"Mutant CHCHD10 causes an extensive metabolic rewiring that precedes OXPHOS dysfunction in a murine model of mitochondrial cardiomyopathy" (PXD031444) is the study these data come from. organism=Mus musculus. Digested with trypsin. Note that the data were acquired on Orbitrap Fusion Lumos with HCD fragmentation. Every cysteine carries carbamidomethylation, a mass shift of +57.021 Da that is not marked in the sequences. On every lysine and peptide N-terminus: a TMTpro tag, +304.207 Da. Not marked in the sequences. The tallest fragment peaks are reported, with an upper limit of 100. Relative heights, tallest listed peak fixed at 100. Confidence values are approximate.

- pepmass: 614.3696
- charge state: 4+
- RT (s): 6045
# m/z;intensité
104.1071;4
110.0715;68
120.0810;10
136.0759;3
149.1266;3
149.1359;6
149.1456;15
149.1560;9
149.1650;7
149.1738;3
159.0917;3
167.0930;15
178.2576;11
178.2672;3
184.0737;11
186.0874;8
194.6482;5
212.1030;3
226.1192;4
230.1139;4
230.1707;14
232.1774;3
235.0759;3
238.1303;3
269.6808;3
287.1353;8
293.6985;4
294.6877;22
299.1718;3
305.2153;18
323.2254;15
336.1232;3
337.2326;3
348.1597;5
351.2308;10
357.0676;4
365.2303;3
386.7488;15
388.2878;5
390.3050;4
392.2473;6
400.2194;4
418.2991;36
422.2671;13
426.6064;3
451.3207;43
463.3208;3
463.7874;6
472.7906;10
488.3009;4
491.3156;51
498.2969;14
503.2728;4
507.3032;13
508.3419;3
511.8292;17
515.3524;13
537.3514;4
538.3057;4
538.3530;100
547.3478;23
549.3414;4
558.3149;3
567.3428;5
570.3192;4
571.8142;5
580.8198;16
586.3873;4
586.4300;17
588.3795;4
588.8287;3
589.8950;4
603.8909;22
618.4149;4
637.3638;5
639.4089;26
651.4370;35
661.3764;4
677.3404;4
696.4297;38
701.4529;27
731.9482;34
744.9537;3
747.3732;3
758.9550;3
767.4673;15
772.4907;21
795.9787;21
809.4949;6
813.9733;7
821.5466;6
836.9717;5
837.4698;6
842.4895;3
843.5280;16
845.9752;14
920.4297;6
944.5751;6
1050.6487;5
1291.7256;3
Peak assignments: 269.6808 y(2)++ | 287.1353 int TQG | 299.1718 int QGL | 305.2153 tag ion | 336.1232 int TSM(+15.99) | 348.1597 int SM(+15.99)L | 392.2473 b(1)+ | 400.2194 int ITQG | 451.3207 y(1)+ | 463.3208 a(2)+ | 491.3156 b(2)+ | 538.3530 y(2)+ | 651.4370 y(3)+ | 701.4529 b(4)+ | 772.4907 b(5)+ | 821.5466 y(5)+ | 843.5280 b(6)+ | 944.5751 b(7)+ | 1050.6487 y(7)+ | 1291.7256 b(10)+
Sequences that fit:
1) SVPLAATSM(+15.99)LITQGLISK - very strong, 99%
Molecular formula: C97[13C]14H194N22[15N]4O32S
Error: +2.8 ppm
Matched intensity: 32%
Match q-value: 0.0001
Protein's organism: Mus musculus